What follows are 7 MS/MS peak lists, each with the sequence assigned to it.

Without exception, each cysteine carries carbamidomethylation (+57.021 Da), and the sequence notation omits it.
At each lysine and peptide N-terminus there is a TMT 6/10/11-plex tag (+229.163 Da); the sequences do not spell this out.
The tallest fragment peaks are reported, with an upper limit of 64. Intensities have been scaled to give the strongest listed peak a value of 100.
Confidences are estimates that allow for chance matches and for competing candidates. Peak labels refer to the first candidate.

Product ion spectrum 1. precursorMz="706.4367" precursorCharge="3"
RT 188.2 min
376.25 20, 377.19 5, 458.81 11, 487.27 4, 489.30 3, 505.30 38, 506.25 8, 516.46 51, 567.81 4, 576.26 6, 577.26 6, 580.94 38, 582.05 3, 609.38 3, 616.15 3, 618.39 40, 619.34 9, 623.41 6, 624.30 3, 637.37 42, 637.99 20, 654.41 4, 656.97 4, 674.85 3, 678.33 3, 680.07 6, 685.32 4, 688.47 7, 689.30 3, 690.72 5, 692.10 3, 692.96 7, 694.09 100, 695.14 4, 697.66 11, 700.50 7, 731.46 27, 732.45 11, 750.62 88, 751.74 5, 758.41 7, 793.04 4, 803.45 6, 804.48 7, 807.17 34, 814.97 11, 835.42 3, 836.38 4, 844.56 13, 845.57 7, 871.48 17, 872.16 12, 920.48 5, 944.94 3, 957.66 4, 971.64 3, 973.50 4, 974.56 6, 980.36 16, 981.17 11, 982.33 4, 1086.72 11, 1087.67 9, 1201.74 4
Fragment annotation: 376.25 is y(1); 505.30 is y(2); 618.39 is y(3); 731.46 is y(4); 844.56 is y(5); 957.66 is y(6); 1086.72 is y(7); 1201.74 is y(8); 458.81 is b(4)++; 516.46 is b(5)++; 580.94 is b(6)++; 637.37 is b(7)++; 694.09 is b(8)++; 750.62 is b(9)++; 807.17 is b(10)++; 871.48 is b(11)++; 487.27 is y(2)-H2O; 377.19 is y(1) isotope; 506.25 is y(2) isotope; 619.34 is y(3) isotope; 732.45 is y(4) isotope; 845.57 is y(5) isotope; 1087.67 is y(7) isotope
Likeliest peptide: SKLEDEILLLEK
Reliability: very high
Mods: only the fixed ones
Calculated monoisotopic mass: 2116.2964 Da
Precursor error: -3.8 ppm
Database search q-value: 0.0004
Protein: Melanoma inhibitory activity protein 2 (Mia2, A0A8I5ZSK4)

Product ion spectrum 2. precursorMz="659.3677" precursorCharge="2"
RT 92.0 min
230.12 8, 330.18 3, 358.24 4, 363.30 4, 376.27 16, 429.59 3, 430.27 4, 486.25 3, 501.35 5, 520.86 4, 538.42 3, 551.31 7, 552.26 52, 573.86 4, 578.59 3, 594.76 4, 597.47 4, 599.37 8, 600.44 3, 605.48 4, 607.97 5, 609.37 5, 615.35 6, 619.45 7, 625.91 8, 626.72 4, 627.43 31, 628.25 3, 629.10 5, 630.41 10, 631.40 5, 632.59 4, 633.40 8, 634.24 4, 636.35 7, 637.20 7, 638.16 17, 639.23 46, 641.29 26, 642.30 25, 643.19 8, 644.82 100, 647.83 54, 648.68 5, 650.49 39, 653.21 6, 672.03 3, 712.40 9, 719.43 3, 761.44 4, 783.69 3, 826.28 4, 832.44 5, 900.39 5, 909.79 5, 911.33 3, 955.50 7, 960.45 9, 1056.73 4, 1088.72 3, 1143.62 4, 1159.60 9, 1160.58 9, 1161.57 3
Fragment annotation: 363.30 is y(3); 719.43 is y(6); 832.44 is y(7); 960.45 is y(8); 358.24 is b(1); 486.25 is b(2); 599.37 is b(3); 712.40 is b(4); 955.50 is b(6); 1056.73 is b(7); 1143.62 is b(8); 330.18 is a(1); 650.49 is prec-H2O++; 600.44 is b(3) isotope
Likeliest peptide: QQLINETSR
Reliability: high
Mods: only the fixed ones
Calculated monoisotopic mass: 1316.7251 Da
Precursor error: -3.2 ppm
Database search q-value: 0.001
Protein: Coiled-coil domain-containing protein 90B, mitochondrial (Ccdc90b, Q4V897)

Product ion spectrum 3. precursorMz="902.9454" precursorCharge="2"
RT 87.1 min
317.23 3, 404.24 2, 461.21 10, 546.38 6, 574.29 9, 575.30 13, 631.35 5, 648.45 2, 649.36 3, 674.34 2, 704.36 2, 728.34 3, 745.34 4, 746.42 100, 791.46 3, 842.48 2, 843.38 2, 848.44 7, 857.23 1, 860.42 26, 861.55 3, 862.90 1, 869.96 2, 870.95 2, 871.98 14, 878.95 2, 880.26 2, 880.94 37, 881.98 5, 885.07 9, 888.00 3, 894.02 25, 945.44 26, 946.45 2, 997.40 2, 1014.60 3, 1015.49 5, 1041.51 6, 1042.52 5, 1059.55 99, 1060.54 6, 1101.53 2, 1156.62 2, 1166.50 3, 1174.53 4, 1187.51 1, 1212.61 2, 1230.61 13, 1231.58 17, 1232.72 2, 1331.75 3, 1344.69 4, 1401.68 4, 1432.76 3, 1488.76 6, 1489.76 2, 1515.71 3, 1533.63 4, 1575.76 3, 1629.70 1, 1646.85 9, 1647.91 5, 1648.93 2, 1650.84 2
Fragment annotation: 575.30 is y(5); 704.36 is y(6); 791.46 is y(7); 848.44 is y(8); 945.44 is y(9); 1059.55 is y(10); 1174.53 is y(11); 1231.58 is y(12); 1344.69 is y(13); 1401.68 is y(14); 1488.76 is y(15); 317.23 is b(1); 404.24 is b(2); 461.21 is b(3); 574.29 is b(4); 631.35 is b(5); 746.42 is b(6); 860.42 is b(7); 1014.60 is b(9); 1101.53 is b(10); 1230.61 is b(11); 1331.75 is b(12); 1432.76 is b(13); 1533.63 is b(14); 1041.51 is y(10)-H2O; 1156.62 is y(11)-H2O; 728.34 is b(6)-H2O; 842.48 is b(7)-H2O; 843.38 is b(7)-NH3; 1212.61 is b(11)-H2O; 1515.71 is b(14)-H2O; 546.38 is a(4); 894.02 is prec-H2O++; 861.55 is b(7) isotope; 946.45 is y(9) isotope; 1060.54 is y(10) isotope; 1232.72 is y(12) isotope; 1489.76 is y(15) isotope
Likeliest peptide: SSGIGDNPGSETTTPR
Reliability: very high
Mods: only the fixed ones
Calculated monoisotopic mass: 1803.8802 Da
Precursor error: -2.2 ppm
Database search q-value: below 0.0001
Protein: Lipopolysaccharide-responsive and beige-like anchor protein (Lrba, A0A0G2JYR4)

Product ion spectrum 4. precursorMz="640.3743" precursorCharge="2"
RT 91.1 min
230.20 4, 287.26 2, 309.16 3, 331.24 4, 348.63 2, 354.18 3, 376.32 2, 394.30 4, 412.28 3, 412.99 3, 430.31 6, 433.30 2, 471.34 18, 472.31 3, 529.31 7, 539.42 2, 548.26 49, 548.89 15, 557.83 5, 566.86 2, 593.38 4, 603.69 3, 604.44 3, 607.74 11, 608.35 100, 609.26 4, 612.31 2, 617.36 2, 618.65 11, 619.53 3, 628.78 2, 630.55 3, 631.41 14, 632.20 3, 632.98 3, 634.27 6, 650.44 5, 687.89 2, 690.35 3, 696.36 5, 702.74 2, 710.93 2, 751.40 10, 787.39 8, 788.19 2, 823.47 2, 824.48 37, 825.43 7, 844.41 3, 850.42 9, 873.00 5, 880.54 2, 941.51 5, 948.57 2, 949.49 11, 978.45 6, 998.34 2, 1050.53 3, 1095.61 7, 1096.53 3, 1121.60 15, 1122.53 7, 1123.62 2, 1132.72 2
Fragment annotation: 433.30 is y(2); 593.38 is y(3); 650.44 is y(4); 751.40 is y(5); 850.42 is y(6); 949.49 is y(7); 331.24 is b(1); 430.31 is b(2); 529.31 is b(3); 412.28 is b(2)-H2O; 631.41 is prec-H2O++
Likeliest peptide: TVVTGCGK
Reliability: high
Mods: only the fixed ones
Calculated monoisotopic mass: 1278.7372 Da
Precursor error: -2.4 ppm
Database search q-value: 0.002
Protein: CD151 antigen (Cd151, Q9QZA6)

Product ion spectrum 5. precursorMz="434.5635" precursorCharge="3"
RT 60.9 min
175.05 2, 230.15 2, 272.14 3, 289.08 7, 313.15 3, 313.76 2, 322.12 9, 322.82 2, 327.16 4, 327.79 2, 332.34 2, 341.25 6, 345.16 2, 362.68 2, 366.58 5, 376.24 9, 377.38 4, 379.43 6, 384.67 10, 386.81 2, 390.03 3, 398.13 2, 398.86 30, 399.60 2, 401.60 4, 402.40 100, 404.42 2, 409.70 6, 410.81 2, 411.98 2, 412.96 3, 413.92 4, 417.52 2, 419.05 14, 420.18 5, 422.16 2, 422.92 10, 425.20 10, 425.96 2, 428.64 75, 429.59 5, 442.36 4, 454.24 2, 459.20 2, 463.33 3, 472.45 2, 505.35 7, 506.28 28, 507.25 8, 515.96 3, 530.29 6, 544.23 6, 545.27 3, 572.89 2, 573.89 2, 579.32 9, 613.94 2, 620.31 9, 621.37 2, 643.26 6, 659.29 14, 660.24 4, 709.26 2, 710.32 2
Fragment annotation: 272.14 is y(2); 506.28 is y(4); 643.26 is y(5); 322.12 is y(5)++; 402.40 is b(2); 530.29 is b(3); 659.29 is b(4); 398.86 is b(5)++; 428.64 is prec-H2O+++; 507.25 is y(4) isotope; 660.24 is b(4) isotope
Likeliest peptide: TAQEHSFPR
Reliability: very high
Mods: only the fixed ones
Calculated monoisotopic mass: 1300.6727 Da
Precursor error: -3.1 ppm
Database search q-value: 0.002
Protein: DDB1- and CUL4-associated factor 11 (Dcaf11, Q5M9G8)

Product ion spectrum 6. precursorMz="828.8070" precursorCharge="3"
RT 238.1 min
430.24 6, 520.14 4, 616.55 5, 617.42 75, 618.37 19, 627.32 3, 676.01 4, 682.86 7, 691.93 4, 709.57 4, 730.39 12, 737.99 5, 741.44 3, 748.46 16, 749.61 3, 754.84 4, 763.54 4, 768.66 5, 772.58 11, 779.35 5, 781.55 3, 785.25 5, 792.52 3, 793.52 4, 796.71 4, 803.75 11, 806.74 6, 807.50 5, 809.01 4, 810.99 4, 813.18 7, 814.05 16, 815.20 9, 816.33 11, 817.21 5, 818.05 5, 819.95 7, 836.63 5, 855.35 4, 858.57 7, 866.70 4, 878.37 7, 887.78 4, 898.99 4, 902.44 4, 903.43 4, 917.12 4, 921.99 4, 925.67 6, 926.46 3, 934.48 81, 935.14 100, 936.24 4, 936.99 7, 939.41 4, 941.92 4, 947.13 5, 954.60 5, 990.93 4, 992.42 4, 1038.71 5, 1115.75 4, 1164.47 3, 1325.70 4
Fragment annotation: 617.42 is y(4); 730.39 is y(5); 616.55 is y(9)++; 430.24 is b(2); 1038.71 is b(8); 691.93 is b(11)++; 748.46 is b(12)++; 814.05 is b(13)++; 934.48 is b(15)++; 618.37 is y(4) isotope
Likeliest peptide: SIPLEGLVQSELMQLPSGK
Reliability: high
Mods: only the fixed ones
Calculated monoisotopic mass: 2483.4075 Da
Precursor error: -3.3 ppm
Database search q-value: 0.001

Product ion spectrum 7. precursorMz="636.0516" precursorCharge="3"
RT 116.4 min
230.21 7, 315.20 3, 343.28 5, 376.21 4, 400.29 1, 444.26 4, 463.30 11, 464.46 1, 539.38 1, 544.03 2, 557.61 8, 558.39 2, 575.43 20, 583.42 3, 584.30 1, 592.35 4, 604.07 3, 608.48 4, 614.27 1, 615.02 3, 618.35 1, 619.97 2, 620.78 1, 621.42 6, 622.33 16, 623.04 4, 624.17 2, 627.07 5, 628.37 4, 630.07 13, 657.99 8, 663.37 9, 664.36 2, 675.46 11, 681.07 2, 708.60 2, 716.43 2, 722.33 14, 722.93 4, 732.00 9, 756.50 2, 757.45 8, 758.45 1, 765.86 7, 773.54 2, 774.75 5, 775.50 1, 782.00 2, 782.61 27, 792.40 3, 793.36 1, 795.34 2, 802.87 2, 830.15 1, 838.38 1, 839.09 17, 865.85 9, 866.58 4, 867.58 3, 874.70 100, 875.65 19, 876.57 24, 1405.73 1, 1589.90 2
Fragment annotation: 376.21 is y(1); 463.30 is y(2); 592.35 is y(3); 663.37 is y(4); 792.40 is y(5); 575.43 is y(6)++; 675.46 is y(8)++; 732.00 is y(9)++; 782.61 is y(10)++; 343.28 is b(1); 444.26 is b(2); 628.37 is b(4); 757.45 is b(5); 622.33 is b(7)++; 657.99 is b(8)++; 722.33 is b(9)++; 765.86 is b(10)++; 315.20 is a(1); 630.07 is prec-H2O+++; 464.46 is y(2) isotope; 664.36 is y(4) isotope; 758.45 is b(5) isotope; 793.36 is y(5) isotope
Likeliest peptide: LTIAEKEAESK
Reliability: very high
Mods: only the fixed ones
Calculated monoisotopic mass: 1905.1391 Da
Precursor error: -3.2 ppm
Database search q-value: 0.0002

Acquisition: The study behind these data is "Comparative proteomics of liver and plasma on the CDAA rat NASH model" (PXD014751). The specimen is from Rattus norvegicus. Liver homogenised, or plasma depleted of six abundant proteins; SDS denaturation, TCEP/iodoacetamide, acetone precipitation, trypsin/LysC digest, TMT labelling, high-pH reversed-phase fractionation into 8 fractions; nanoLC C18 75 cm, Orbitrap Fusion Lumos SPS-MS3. The sample: strain: Han Wistar (RjHan:WI); time: 12 weeks on diet; diet: CDAA and CSAA animals mixed in one TMT plex. The digest was prepared with trypsin. Acquisition: CID on Orbitrap Fusion Lumos. The fragment scans are low resolution (about ±0.5 m/z).